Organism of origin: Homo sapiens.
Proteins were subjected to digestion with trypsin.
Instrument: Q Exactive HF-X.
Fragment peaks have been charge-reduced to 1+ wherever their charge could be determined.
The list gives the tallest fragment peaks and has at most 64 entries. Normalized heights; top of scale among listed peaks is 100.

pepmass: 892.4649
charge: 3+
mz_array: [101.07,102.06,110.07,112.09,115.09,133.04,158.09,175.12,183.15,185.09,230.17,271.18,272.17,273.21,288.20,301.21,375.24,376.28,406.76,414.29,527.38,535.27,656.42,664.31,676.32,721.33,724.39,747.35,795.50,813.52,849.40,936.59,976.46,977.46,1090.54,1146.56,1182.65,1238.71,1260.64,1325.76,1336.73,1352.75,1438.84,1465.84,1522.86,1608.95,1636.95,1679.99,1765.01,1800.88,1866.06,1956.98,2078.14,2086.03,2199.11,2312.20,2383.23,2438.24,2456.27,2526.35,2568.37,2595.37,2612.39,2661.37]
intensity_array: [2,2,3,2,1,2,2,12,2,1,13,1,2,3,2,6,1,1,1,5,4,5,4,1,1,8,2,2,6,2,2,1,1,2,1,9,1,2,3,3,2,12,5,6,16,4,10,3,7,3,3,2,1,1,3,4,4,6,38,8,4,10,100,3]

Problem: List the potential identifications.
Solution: (tmt)-ALIERPSQNNIGIQTM(ox)EC(cam)SLR (99%)

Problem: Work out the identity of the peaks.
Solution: {"1522.86": "b12", "230.17": "tag ion", "1352.75": "b10", "175.12": "y1", "1146.56": "y10-CH4SO", "795.50": "b5-NH3", "301.21": "b1", "1465.84": "b11", "535.27": "y4", "414.29": "b2", "527.38": "b3", "656.42": "b4", "273.21": "a1", "101.07": "imm. Q", "102.06": "imm. E", "1238.71": "b9", "112.09": "imm. R-NH3", "747.35": "y6-CH4SO", "158.09": "y1-NH3", "133.04": "imm. C(cam)", "288.20": "y2", "664.31": "y5", "976.46": "y8-CH4SO", "406.76": "b5²⁺", "375.24": "y3", "271.18": "y2-NH3"}